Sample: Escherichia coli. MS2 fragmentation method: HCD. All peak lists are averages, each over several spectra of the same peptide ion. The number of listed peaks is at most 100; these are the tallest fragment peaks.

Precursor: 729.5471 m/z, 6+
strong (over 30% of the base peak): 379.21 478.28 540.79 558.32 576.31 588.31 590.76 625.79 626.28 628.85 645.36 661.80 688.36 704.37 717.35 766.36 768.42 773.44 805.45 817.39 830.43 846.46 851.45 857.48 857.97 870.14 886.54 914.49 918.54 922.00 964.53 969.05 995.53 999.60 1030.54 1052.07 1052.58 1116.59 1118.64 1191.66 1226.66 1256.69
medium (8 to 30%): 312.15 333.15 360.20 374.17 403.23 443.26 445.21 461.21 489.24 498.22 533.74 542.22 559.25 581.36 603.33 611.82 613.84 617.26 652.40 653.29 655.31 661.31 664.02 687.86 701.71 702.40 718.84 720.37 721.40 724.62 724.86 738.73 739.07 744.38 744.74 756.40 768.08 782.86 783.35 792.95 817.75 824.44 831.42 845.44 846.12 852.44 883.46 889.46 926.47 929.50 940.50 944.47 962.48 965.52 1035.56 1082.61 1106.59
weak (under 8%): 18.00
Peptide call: HHQTYVNN[+0.9840]ANAALESLPEFANLPVEELITKLDQLPADKK - low or HHQTYVN[+0.9840]NANAALESLPEFANLPVEELITKLDQLPADKK - very low
The peaks do not settle the modification site.
Protein match: Superoxide dismutase [Mn] (sodA, P00448); Position in protein: 31-69
Assigned peaks for the leading candidate: 558.32: y5, 914.49: y8, 969.05: y17 2+, 1082.61: y19 2+, 1191.66: y21 2+, 870.14: y23 3+, 766.36: b6, 498.22: b8 2+, 533.74: b9 2+, 590.76: b10 2+, 626.28: b11 2+, 661.80: b12 2+, 782.86: b14 2+, 443.26: y4-H2O, 617.26: b11-H2O 2+, 653.29: b12-NH3 2+, 333.15: FAN internal, 374.17: PEF internal, 445.21: PEFA internal, 559.25: PEFAN internal, 783.35: b14 2+ M+1